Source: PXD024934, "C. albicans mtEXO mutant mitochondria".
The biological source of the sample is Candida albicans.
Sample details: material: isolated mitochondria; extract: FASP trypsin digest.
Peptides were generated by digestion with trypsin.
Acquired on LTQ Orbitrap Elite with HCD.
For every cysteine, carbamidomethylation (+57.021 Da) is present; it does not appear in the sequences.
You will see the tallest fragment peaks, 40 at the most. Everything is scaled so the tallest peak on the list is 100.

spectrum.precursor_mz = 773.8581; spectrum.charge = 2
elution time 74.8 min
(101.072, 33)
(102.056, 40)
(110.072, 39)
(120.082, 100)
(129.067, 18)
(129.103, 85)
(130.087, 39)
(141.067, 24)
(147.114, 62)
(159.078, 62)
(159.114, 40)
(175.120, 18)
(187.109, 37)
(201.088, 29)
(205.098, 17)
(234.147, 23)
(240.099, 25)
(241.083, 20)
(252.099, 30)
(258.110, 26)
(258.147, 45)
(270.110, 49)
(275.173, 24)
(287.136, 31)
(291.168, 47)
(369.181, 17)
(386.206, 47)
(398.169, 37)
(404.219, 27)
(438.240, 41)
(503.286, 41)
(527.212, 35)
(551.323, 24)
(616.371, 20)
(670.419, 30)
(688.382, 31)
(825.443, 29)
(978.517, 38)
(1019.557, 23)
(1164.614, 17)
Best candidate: FGDCELHHLFGSK
ID confidence: good, 90%
PTMs: only the fixed ones | Chemical formula: C69H99N19O20S | Precursor error: -1.2 ppm | Intensity explained: 43% | Bond coverage: 8 of 12 | Protein match: Golgi to ER traffic protein 4 (CAALFM_C502210WA, A0A1D8PND7) | Protein's organism: Candida albicans | Measured neutral mass: 1545.702 Da
Ions assigned: y1 = 147.114; y2 = 234.147; y3 = 291.168; y4 = 438.240; y5 = 551.323; y6 = 688.382; y7 = 825.443; b2 = 205.098; y1-H2O = 129.103; y1-NH3 = 130.087; y7-H2O++ = 404.219; immonium E = 102.056; immonium H = 110.072; immonium F = 120.082